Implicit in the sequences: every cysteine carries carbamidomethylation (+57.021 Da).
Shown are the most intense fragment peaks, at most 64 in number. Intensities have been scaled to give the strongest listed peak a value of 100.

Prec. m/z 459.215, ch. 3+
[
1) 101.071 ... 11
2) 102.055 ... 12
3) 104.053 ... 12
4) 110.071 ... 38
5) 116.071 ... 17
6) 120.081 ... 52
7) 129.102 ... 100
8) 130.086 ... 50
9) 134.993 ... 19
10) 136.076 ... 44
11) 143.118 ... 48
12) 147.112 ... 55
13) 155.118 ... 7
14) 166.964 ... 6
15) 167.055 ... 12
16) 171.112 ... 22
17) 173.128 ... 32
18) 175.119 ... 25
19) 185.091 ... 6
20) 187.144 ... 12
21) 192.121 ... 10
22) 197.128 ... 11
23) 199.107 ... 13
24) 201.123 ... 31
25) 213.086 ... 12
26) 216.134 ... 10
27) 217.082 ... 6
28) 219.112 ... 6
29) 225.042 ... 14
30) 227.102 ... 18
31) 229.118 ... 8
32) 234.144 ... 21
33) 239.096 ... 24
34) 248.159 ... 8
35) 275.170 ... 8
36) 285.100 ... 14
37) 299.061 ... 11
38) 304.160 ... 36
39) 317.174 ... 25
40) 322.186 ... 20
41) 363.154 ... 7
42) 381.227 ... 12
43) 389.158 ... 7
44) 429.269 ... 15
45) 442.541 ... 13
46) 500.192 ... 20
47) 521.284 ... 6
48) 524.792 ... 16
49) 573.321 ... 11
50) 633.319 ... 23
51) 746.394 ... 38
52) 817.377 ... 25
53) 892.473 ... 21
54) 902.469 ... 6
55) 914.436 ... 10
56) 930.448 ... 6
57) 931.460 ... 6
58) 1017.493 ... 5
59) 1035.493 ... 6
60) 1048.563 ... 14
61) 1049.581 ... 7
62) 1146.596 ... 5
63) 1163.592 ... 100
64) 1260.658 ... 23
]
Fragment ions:
imm. Q 101.07
imm. M 104.05
imm. H 110.07
y1-H2O+ 129.10
y1-NH3+ 130.09
y1+ 147.11
b2+ 285.10
b4+ 500.19
Interpretation: HM[Oxidation]SQILDDSWK (90%)
Elemental formula: C59H90N16O20S
Calculated monoisotopic mass: 1374.6238 Da
Bond coverage: 3 of 10
From protein: SPFH domain-containing protein (HMPREF9195_02068, A0AA87NQ55)
Position in protein: 230-240

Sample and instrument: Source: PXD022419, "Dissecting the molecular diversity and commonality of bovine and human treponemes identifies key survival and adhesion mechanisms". Sample conditions: material: cell pellet. Protease for the digest: trypsin. Spectrometer: Q Exactive.